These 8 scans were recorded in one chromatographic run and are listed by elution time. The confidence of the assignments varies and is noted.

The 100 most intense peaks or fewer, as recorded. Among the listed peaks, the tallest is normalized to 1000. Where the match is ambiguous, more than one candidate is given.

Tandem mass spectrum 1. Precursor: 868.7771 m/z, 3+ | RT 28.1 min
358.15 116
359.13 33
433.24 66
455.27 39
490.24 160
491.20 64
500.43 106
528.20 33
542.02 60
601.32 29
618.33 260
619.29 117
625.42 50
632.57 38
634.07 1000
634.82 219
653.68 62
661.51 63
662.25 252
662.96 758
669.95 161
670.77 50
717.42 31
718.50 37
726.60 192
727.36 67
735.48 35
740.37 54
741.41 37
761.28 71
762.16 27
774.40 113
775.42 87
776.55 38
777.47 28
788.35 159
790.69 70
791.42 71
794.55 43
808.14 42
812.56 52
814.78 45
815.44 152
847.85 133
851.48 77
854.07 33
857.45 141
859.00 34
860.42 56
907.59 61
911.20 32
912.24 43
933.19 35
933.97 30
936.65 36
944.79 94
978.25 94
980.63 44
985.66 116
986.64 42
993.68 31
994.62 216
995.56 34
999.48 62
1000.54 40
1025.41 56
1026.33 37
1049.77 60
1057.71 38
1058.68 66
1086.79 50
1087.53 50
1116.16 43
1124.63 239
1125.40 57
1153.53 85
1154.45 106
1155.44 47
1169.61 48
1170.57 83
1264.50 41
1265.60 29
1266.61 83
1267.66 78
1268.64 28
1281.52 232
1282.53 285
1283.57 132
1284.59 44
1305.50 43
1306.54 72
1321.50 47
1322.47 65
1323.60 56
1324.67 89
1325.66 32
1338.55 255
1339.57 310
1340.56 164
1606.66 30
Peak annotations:
| m/z | ion |
|---|---|
| 433.24 | y2 +GK[+229.1629] |
| 490.24 | y3 +G |
| 618.33 | y4 +Q |
| 717.42 | y5 +V |
| 774.40 | y6 +G |
| 999.48 | y8 +PQ |
| 500.43 | y8++ |
| 1169.61 | y10 +P[+15.9949]G |
| 1266.61 | y11 +P |
| 634.07 | y11++ |
| 662.25 | y12++ +G |
| 726.60 | y13++ +Q |
| 847.85 | y16++ +NGA |
| 358.15 | b2 +[+229.1629]-GA |
| 528.20 | b4 +P[+15.9949]G |
| 625.42 | b5 +P |
| 740.37 | b6 +D |
| 1025.41 | b9 +GNN |
| 1153.53 | b11 +GA |
| 1281.52 | b12 +Q |
| 1338.55 | b13 +G |
| 669.95 | b13++ |
| 944.79 | b19++ |
| 601.32 | y4-NH3 |
| 1264.50 | b12-NH3 |
| 1321.50 | b13-NH3 |
| 491.20 | y3 isotope |
| 619.29 | y4 isotope |
| 1000.54 | y8 isotope |
| 1026.33 | b9 isotope |
| 1265.60 | b12-NH3 isotope |
| 1267.66 | y11 isotope |
Proposed peptide: [+229.1629]-GAP[+15.9949]GPDGNNGAQGPP[+15.9949]GPQGVQGGK[+229.1629] 0.70

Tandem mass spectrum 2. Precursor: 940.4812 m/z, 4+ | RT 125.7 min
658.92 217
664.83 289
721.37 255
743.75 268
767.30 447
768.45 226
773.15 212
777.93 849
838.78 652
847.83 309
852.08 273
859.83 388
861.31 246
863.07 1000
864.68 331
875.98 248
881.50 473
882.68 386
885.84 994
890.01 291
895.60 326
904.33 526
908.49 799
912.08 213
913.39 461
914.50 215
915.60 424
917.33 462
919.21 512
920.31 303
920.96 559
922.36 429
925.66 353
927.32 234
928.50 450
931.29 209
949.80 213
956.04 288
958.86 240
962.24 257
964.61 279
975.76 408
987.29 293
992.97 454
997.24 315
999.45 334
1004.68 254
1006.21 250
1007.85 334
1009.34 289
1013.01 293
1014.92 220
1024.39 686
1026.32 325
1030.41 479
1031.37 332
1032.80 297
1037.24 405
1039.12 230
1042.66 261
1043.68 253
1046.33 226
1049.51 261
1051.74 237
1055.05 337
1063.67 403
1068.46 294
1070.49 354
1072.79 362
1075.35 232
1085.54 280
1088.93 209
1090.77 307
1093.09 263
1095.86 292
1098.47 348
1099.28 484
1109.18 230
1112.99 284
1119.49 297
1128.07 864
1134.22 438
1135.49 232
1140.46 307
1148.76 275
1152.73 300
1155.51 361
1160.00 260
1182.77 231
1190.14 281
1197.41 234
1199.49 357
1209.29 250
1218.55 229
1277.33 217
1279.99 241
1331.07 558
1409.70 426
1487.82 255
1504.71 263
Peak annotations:
| m/z | ion |
|---|---|
| 928.50 | y6 |
| 956.04 | y15++ |
| 1013.01 | y16++ +N |
| 1128.07 | y18++ +DD |
| 1331.07 | y21++ +NEY |
| 920.96 | y22+++ +V |
| 1135.49 | y28+++ |
| 999.45 | b9 |
| 1098.47 | b10 +V |
| 1504.71 | b13 +NEY |
Proposed peptide: FAHTNVESLVNEYDDNGEGIILFRPSHLTNK[+229.1629] 0.99
Chemical formula: C164[13C]4H257N44[15N]O53 | Protein's organism: Homo sapiens

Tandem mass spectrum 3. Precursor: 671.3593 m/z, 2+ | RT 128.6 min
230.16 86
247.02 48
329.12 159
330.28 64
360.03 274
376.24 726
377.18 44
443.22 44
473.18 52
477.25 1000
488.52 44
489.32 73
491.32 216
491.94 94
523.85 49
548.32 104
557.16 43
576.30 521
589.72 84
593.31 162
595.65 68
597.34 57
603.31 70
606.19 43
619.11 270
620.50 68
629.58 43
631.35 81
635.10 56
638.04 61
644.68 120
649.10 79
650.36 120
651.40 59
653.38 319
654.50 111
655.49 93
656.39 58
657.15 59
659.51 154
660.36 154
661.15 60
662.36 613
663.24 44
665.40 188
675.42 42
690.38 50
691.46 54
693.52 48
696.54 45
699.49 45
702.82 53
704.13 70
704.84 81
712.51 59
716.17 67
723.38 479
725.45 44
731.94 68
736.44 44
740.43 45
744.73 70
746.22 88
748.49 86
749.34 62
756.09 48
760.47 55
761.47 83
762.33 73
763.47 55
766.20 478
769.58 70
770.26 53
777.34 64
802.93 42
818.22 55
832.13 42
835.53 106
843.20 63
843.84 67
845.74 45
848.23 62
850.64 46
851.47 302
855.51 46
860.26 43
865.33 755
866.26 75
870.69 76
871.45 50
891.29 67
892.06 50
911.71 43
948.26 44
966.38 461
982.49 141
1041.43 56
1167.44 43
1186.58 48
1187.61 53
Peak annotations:
| m/z | ion |
|---|---|
| 376.24 | y1 +K[+229.1629] |
| 477.25 | y2 +T |
| 576.30 | y3 +V |
| 723.38 | y4 +F |
| 851.47 | y5 +Q |
| 982.49 | y6 +M |
| 491.94 | y6++ |
| 548.32 | y7++ +L |
| 247.02 | b2 +DM |
| 360.03 | b3 +L |
| 619.11 | b5 +MQ |
| 766.20 | b6 +F |
| 865.33 | b7 +V |
| 966.38 | b8 +T |
| 473.18 | b4-H2O |
| 848.23 | b7-NH3 |
| 662.36 | precursor-H2O++ |
| 377.18 | y1 isotope |
| 866.26 | b7 isotope |
Proposed peptide: DMLMQFVTK[+229.1629] 0.99
Chemical formula: C57[13C]4H101N12[15N]O16S2 | Protein's organism: Homo sapiens

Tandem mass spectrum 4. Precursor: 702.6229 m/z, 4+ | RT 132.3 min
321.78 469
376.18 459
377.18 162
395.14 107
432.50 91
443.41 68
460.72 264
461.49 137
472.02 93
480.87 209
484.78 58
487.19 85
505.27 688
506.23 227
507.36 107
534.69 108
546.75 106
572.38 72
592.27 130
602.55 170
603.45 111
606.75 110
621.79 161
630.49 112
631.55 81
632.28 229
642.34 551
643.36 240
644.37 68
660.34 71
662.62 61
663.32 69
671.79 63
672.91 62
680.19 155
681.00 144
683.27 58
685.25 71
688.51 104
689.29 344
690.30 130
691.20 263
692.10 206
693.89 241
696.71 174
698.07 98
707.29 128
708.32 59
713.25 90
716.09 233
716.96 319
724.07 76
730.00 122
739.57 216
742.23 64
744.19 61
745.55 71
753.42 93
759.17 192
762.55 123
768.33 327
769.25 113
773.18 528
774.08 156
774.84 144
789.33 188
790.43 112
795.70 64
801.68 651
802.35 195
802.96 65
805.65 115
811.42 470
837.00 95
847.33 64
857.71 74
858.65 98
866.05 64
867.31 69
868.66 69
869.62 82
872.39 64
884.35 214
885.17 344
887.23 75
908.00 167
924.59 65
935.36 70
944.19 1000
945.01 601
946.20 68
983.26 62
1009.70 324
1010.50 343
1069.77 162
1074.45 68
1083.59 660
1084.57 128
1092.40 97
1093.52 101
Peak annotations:
| m/z | ion |
|---|---|
| 376.18 | y1 +K[+229.1629] |
| 505.27 | y2 +E |
| 642.34 | y3 +H |
| 321.78 | y3++ |
| 789.33 | y4 +F |
| 1092.40 | y7 +GDM |
| 688.51 | y10++ +IGI |
| 724.07 | y11++ +A |
| 689.29 | b4 |
| 480.87 | b6++ +RD |
| 630.49 | b9++ +VTV |
| 773.18 | b12++ +TAI |
| 801.68 | b13++ +G |
| 944.19 | b16++ +IGD |
| 1009.70 | b17++ +M |
| 768.33 | b19+++ +FH |
| 811.42 | b20+++ +E |
| 698.07 | precursor-H2O++++ |
| 377.18 | y1 isotope |
| 506.23 | y2 isotope |
| 643.36 | y3 isotope |
| 690.30 | b4 isotope |
| 790.43 | y4 isotope |
Proposed peptide: [+229.1629]-ALC[+57.0215]DRDVTVTAIGIGDMFHEK[+229.1629] with an M+1 precursor 0.90
Chemical formula: C116[13C]8H202N30[15N]2O37S2 | Protein's organism: Homo sapiens

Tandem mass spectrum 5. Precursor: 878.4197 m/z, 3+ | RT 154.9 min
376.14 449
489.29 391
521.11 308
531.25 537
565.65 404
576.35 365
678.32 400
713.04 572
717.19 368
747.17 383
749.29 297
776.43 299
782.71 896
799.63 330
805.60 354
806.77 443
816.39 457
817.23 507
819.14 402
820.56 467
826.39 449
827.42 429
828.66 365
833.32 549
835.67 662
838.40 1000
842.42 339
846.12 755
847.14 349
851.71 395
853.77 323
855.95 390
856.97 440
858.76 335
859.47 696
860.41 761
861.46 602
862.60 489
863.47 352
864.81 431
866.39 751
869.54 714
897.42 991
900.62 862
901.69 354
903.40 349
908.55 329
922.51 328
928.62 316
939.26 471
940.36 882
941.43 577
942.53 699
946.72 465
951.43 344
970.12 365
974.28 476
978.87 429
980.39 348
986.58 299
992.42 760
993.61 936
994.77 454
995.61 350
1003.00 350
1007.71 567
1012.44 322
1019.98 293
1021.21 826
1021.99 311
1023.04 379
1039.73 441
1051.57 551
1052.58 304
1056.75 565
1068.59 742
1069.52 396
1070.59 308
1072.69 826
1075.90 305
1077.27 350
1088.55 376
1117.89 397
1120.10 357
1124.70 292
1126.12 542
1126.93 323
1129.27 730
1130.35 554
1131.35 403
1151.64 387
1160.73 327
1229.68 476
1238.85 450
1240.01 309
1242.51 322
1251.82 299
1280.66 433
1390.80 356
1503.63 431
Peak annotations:
| m/z | ion |
|---|---|
| 489.29 | y3 +WQR |
| 749.29 | y5 +ME |
| 992.42 | y7 +NE |
| 1129.27 | y8 +H |
| 1242.51 | y9 +L |
| 1051.57 | y16++ |
| 531.25 | b3 +[+229.1629]-VSD |
| 678.32 | b4 +F |
| 940.36 | b6 +FD |
| 1503.63 | b11 |
| 942.53 | b14++ +HNE |
| 1072.69 | b16++ +ME |
| 1229.68 | b18++ +WQ |
| 941.43 | b6 isotope |
| 1130.35 | y8 isotope |
Proposed peptide: [+229.1629]-VSDFFDQ[+0.9840]SSFLHNEMEWQR with an M+1 precursor 0.60; or [+229.1629]-VSDFFDQSSFLHN[+0.9840]EMEWQR with an M+1 precursor 0.15; or [+229.1629]-VSDFFDQSSFLHNEMEWQR with an M+2 precursor 0.10
Protein's organism: Homo sapiens

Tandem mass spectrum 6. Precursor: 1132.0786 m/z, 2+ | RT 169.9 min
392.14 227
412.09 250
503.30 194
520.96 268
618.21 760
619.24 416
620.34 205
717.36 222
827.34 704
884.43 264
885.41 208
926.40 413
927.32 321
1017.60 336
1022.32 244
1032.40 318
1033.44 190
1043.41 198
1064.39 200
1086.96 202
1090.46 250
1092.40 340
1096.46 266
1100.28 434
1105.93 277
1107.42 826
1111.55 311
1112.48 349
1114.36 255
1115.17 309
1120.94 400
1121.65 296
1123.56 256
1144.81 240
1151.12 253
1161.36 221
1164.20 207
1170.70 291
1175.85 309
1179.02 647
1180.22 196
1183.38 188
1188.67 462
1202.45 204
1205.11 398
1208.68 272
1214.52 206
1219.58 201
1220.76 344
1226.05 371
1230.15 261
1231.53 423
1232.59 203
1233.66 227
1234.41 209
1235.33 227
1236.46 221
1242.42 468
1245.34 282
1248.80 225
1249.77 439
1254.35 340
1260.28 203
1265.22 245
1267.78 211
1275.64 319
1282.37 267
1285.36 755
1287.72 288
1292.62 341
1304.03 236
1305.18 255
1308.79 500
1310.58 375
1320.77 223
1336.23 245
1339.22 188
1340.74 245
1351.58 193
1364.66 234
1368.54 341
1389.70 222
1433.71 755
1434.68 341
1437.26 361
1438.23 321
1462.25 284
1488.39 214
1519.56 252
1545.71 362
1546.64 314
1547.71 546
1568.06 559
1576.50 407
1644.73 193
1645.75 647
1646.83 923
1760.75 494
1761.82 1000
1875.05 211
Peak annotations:
| m/z | ion |
|---|---|
| 392.14 | y3 +GC[+57.0215]R |
| 618.21 | y5 +PE |
| 717.36 | y6 +V |
| 503.30 | b2 +[+229.1629]-C[+57.0215]L |
| 1032.40 | b7 |
| 1248.80 | b9 +SE |
| 1545.71 | b12 +ALL |
| 1644.73 | b13 or y15-H2O |
| 1033.44 | b7 isotope |
| 1546.64 | b12 isotope |
Proposed peptide: [+229.1629]-C[+57.0215]LPGEFVSEALLVPEGC[+57.0215]R with an M+1 precursor 0.40

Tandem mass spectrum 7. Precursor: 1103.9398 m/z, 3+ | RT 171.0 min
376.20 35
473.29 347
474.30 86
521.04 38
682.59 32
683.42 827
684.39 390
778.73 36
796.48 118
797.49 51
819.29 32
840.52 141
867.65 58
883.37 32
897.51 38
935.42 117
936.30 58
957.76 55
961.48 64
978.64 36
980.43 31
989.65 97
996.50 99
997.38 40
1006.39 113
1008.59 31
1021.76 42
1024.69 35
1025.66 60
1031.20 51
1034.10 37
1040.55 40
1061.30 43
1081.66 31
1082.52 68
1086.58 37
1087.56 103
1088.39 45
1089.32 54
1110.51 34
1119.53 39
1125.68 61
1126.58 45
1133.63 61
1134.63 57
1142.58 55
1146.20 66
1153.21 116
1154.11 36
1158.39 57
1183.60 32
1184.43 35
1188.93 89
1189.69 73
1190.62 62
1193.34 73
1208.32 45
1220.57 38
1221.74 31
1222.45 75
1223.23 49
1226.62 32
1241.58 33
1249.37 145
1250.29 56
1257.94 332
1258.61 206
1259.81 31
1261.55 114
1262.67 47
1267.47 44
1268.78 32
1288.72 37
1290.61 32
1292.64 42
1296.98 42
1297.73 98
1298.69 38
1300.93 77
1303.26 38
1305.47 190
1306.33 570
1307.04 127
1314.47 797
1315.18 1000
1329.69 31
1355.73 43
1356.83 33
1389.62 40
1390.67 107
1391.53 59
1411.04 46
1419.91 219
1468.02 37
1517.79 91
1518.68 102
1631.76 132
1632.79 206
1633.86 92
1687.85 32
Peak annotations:
| m/z | ion |
|---|---|
| 376.20 | y1 +K[+229.1629] |
| 473.29 | y2 +P |
| 683.42 | y4 +PL |
| 796.48 | y5 +L |
| 867.65 | y6 +A |
| 996.50 | y7 +E |
| 1125.68 | y8 +E |
| 1226.62 | y9 +T |
| 1133.63 | b11 |
| 1261.55 | b12 +Q |
| 1389.62 | b13 +Q |
| 1517.79 | b15 +GA |
| 1631.76 | b16 +N |
| 1257.94 | b24++ |
| 1314.47 | b25++ +L |
| 474.30 | y2 isotope |
| 684.39 | y4 isotope |
| 797.49 | y5 isotope |
| 997.38 | y7 isotope |
| 1126.58 | y8 isotope |
| 1262.67 | b12 isotope |
| 1518.68 | b15 isotope |
Proposed peptide: HGLANLTAELLQQGANPNLQTEEALPLPK[+229.1629] 0.98
Chemical formula: C143[13C]4H242N39[15N]O46 | Protein's organism: Homo sapiens

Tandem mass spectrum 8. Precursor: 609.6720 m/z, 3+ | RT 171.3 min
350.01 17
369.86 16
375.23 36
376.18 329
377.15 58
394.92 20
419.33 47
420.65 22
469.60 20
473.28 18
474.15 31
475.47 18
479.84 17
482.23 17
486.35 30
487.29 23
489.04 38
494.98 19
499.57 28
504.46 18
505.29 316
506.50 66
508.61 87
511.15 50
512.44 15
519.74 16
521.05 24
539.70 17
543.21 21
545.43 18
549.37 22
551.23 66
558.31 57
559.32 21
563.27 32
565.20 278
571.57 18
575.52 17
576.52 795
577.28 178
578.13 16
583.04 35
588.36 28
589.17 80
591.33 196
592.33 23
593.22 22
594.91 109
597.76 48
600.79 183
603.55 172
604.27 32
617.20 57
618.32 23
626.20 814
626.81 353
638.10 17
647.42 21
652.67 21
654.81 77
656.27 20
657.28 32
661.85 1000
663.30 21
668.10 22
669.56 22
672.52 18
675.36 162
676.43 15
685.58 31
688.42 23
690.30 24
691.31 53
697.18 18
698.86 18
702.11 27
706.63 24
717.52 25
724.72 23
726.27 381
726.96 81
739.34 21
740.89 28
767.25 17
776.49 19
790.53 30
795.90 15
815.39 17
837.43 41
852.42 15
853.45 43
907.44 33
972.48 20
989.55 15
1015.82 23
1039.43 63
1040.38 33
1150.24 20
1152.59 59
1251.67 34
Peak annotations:
| m/z | ion |
|---|---|
| 376.18 | y1 +K[+229.1629] |
| 505.29 | y2 +E |
| 675.36 | y4 +VA |
| 690.30 | b4 |
| 837.43 | b5 +F |
| 1039.43 | b7 +SD |
| 1152.59 | b8 +L |
| 1251.67 | b9 +V |
| 626.81 | b9++ |
| 661.85 | b10++ +A |
| 726.27 | b11++ +E |
| 558.31 | y3-H2O |
| 576.52 | y3 or b8++ |
| 603.55 | precursor-H2O+++ |
| 377.15 | y1 isotope |
| 676.43 | y4 isotope |
| 1040.38 | b7 isotope |
Proposed peptide: [+229.1629]-N[+0.9840]MTLFSDLVAEK[+229.1629] 0.95
Chemical formula: C76[13C]8H137N15[15N]2O25S | Protein's organism: Homo sapiens

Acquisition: Biological source: Homo sapiens. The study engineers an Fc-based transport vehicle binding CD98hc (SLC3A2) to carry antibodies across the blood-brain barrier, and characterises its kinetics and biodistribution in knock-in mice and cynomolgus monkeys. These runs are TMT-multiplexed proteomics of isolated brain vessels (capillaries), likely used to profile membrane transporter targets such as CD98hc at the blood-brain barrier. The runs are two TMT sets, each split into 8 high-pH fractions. The digesting enzyme was trypsin. Spectra were acquired by CID fragmentation; the instrument was Orbitrap Fusion. Fragment m/z values are accurate only to about 0.5.